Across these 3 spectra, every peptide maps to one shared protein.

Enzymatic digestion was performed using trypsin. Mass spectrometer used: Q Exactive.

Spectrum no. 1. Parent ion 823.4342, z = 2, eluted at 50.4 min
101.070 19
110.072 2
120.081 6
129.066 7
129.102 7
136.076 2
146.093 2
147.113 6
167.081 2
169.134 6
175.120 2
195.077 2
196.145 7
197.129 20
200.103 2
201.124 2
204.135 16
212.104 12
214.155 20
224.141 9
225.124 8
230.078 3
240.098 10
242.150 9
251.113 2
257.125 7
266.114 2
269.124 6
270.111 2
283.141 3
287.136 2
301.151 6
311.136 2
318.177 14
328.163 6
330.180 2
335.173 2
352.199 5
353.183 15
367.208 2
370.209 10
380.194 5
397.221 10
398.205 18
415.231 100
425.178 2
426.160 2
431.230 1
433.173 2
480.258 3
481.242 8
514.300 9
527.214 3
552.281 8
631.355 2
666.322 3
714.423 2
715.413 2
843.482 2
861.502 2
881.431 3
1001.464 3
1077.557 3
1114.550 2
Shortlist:
- QLQQADTFSLVPNGK [99%]
Peaks accounted for: [(415.23, "y4"), (197.13, "internal-VP"), (214.16, "a2"), (101.07, "a1"), (398.21, "y4-NH3"), (204.14, "y2"), (353.18, "b3-NH3"), (318.18, "y3"), (212.10, "internal-PN"), (370.21, "b3"), (397.22, "y4-H2O"), (242.15, "b2"), (514.30, "y5"), (224.14, "b2-H2O"), (552.28, "b5-NH3"), (225.12, "b2-NH3"), (481.24, "b4-NH3"), (257.13, "internal-QQ"), (129.10, "y1-H2O"), (301.15, "y3-NH3"), (328.16, "internal-QQA"), (147.11, "y1"), (169.13, "internal-VP-CO"), (269.12, "internal-PNG"), (120.08, "imm F"), (352.20, "b3-H2O"), (1077.56, "y10"), (1001.46, "b9-H2O"), (480.26, "b4-H2O"), (666.32, "b6-H2O"), (1114.55, "b10-H2O"), (843.48, "y8-H2O"), (200.10, "internal-QA"), (201.12, "internal-SL")]

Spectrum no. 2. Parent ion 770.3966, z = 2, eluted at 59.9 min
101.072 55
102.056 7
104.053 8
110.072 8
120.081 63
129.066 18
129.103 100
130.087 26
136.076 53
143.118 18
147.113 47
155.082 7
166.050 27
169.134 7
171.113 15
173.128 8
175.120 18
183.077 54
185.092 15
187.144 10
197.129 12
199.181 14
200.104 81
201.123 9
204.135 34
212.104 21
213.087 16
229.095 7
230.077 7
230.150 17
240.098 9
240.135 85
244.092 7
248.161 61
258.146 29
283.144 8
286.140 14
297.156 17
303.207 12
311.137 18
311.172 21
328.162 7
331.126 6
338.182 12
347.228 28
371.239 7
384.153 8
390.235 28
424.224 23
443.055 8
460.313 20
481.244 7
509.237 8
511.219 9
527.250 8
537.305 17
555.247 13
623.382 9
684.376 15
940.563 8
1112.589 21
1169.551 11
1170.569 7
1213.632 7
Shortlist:
- GSILGANNEFFSVGK [99%]
Peaks accounted for: [(129.10, "y1-H2O"), (240.14, "b3-H2O"), (120.08, "imm F"), (147.11, "y1"), (204.14, "y2"), (258.15, "b3"), (390.24, "y4"), (130.09, "y1-NH3"), (230.15, "a3"), (537.31, "y5"), (684.38, "y6"), (303.21, "y3"), (1169.55, "y11"), (511.22, "internal-EFFS"), (481.24, "internal-FFSV"), (102.06, "imm E")]

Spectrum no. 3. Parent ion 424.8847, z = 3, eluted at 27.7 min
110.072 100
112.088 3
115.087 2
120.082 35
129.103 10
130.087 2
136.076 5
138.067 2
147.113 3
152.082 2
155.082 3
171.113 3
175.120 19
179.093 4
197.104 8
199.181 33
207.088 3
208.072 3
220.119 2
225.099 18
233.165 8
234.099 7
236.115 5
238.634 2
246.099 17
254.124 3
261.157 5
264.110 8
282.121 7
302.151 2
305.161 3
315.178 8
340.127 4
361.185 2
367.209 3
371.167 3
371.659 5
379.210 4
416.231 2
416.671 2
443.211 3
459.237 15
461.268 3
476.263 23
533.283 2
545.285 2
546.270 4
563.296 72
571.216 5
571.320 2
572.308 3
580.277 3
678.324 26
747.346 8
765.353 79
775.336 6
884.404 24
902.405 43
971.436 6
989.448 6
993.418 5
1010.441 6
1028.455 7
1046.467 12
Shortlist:
- IIGSHSDSPGFR [99%]
Peaks accounted for: [(110.07, "imm H"), (765.35, "y7"), (563.30, "y5"), (902.41, "y8"), (120.08, "imm F"), (199.18, "a2"), (678.32, "y6"), (884.40, "y8-H2O"), (476.26, "y4"), (175.12, "y1"), (225.10, "internal-SH"), (459.24, "y4-NH3"), (1046.47, "y10"), (264.11, "internal-GSH-H2O"), (747.35, "y7-H2O"), (197.10, "internal-SH-CO"), (282.12, "internal-GSH"), (1028.46, "y10-H2O"), (971.44, "y9-H2O"), (989.45, "y9"), (379.21, "y3"), (546.27, "y5-NH3"), (340.13, "internal-HSD"), (171.11, "internal-IG"), (207.09, "internal-SH-H2O"), (580.28, "y11++"), (305.16, "y2-NH3"), (112.09, "imm R-NH3"), (155.08, "internal-PG"), (302.15, "internal-PGF"), (238.63, "y4++"), (545.29, "y5-H2O")]

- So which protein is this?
  M18 family aminopeptidase (apeB, A0A0B7GVI8, Treponema phagedenis).

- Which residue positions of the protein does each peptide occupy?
  QLQQADTFSLVPNGK (35-49), IIGSHSDSPGFR (75-86), GSILGANNEFFSVGK (218-232).

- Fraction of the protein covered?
  Out of 426 residues, 42; that is 10%.